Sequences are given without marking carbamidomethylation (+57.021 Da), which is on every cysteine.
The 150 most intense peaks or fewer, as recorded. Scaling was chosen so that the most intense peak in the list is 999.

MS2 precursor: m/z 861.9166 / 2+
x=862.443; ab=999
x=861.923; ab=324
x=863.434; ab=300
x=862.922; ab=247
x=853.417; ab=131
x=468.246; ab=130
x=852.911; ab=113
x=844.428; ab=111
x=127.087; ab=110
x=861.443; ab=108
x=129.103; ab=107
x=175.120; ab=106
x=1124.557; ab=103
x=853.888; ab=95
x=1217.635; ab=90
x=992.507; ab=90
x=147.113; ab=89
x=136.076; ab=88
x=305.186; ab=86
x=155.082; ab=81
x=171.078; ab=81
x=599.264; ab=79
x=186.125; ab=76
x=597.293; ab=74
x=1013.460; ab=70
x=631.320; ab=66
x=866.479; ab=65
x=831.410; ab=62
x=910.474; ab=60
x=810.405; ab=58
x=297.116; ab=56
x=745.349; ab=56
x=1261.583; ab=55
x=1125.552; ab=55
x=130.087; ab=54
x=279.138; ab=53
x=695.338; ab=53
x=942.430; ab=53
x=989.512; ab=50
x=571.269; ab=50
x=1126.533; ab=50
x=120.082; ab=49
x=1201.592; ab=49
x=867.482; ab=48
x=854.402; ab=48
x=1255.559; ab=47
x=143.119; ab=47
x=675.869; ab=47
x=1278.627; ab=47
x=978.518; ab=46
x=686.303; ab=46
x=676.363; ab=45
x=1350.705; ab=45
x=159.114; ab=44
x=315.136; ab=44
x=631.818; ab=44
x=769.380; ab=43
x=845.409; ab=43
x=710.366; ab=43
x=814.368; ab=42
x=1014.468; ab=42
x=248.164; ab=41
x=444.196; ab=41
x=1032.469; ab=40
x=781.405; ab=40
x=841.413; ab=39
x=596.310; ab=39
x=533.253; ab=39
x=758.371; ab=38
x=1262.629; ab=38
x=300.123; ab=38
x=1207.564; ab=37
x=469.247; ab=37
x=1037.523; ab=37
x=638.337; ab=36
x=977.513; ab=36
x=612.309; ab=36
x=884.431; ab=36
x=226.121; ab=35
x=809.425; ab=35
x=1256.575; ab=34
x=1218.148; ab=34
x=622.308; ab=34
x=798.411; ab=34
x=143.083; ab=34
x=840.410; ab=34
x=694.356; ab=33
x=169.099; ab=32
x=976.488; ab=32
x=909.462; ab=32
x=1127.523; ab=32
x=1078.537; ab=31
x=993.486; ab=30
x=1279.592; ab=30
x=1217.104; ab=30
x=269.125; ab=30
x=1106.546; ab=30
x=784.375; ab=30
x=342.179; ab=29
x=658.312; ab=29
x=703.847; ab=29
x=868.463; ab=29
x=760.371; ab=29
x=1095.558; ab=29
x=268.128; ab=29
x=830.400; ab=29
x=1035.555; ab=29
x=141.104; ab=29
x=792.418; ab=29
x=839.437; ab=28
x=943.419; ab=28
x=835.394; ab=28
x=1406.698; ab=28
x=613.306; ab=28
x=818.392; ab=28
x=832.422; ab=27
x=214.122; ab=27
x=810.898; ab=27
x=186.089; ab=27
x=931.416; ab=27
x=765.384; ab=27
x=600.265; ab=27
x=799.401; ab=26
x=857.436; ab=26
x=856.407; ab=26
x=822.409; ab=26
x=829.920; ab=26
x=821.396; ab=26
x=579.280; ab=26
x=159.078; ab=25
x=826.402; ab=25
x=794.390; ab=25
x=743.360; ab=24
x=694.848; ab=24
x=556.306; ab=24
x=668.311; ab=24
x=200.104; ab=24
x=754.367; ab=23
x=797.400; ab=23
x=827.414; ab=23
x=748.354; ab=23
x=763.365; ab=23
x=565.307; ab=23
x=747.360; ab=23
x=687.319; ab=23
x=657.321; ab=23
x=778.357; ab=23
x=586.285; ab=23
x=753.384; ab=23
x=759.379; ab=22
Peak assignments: immonium F (120.082), y1-H2O (129.103), y1-NH3 (130.087), immonium Y (136.076), y1 (147.113), a2 (186.089), y2 (248.164), b3-H2O (297.116), y3 (305.186), b3 (315.136), b4-H2O (444.196), y4 (468.246), y4 isotope (469.247), y5-H2O (579.280), y5 (597.293), b5 (599.264), b5 isotope (600.265), y11-H2O^2 (622.308), y11^2 (631.320), y11^2 isotope (631.818), b6 (686.303), y6 (710.366), y7 (781.405), p-H2O^2 (852.911), p-H2O^2 isotope (853.417), y8 (909.462), b9 (1013.460), b9 isotope (1014.468), y9 (1037.523), y10-H2O (1106.546), y10 (1124.557), y10 isotope (1125.552), b10 (1126.533), b11 (1255.559)
Match: [Formyl]-QGTFHSQQALEYGTK
How sure: highly likely, 90%
Mods: formylation on the N-terminus
Mass error: +10.3 ppm
From protein: Succinate--CoA ligase [ADP/GDP-forming] subunit alpha, mitochondrial (SUCLG1, P53597)
Taxon: Homo sapiens
Precursor neutral mass: 1721.819 Da
Order taken from the database: Q1-T3

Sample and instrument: Sampled organism(s): Homo sapiens. Sample conditions: material: kidney biopsy, formalin-fixed paraffin-embedded; clinical group: focal segmental glomerulosclerosis (children). Enzyme used for proteolysis: trypsin. These are HCD spectra acquired on Q Exactive HF.